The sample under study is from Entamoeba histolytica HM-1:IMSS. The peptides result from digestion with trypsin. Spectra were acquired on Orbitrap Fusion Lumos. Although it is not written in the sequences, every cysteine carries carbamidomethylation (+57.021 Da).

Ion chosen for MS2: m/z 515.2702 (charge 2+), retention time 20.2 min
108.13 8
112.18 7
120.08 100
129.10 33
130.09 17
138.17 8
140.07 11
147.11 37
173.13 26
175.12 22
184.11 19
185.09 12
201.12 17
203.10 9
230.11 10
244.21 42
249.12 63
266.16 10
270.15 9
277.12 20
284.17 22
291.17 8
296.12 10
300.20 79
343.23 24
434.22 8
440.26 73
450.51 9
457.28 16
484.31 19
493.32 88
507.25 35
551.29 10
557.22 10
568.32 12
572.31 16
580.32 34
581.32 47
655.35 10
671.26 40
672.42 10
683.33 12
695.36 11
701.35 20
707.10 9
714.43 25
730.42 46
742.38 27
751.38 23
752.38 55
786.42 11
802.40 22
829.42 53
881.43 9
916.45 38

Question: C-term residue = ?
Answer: Residue: arginine (R).

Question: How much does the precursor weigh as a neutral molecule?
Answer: In daltons, 1028.526, from (m/z − 1.00728) × 2.

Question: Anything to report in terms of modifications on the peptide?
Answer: None to report.

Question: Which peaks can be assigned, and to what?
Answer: 440.26 y4; 829.42 y8; 916.45 y9; 742.38 y7; 173.13 a2; 175.12 y1; 201.12 b2; 568.32 y5; 655.35 y6; 551.29 y5-17; 270.15 b3-18

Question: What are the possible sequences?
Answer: LSSSSQPAPR
ID confidence: very strong
Likely co-fragmented peptide: QTTEDNPVK (2+), giving 147.11 y1; 230.11 b2; 343.23 y3; 457.28 y4; 572.31 y5; 701.35 y6; 802.40 y7